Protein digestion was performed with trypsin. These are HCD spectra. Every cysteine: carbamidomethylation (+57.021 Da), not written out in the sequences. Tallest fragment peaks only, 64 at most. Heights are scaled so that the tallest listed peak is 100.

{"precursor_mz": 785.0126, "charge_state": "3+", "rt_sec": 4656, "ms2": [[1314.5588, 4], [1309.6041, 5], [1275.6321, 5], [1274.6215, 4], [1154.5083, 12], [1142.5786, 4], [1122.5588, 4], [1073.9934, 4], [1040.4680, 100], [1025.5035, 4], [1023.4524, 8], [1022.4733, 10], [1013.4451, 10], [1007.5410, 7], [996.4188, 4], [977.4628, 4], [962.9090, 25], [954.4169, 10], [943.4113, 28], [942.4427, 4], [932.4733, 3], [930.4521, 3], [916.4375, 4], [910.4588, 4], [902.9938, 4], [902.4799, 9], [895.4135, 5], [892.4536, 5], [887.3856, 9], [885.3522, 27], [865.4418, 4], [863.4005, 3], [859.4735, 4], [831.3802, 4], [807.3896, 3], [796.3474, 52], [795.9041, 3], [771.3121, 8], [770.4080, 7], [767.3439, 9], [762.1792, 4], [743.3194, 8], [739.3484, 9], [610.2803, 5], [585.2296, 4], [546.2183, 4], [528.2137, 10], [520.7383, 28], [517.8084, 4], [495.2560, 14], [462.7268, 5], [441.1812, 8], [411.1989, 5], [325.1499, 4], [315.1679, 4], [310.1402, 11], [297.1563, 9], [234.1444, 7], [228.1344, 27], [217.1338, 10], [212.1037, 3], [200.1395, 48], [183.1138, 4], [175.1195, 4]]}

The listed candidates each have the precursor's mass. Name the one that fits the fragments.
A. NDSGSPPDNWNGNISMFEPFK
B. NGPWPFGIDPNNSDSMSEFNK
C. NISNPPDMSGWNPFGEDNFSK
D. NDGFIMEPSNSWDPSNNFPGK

C

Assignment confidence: very strong
Fragment assignments: {"234.1444": "y2", "495.2560": "y4", "610.2803": "y5", "796.3474": "y7", "943.4113": "y8", "1040.4680": "y9", "520.7383": "y9++", "1154.5083": "y10", "962.9090": "y17++", "228.1344": "b2", "315.1679": "b3", "1013.4451": "b10", "1023.4524": "y9-NH3", "297.1563": "b3-H2O", "411.1989": "b4-H2O", "996.4188": "b10-NH3", "200.1395": "a2", "212.1037": "internal-NP", "310.1402": "internal-PPD", "441.1812": "internal-PPDM", "528.2137": "internal-PPDMS", "546.2183": "internal-PFGED", "585.2296": "internal-PPDMSG"}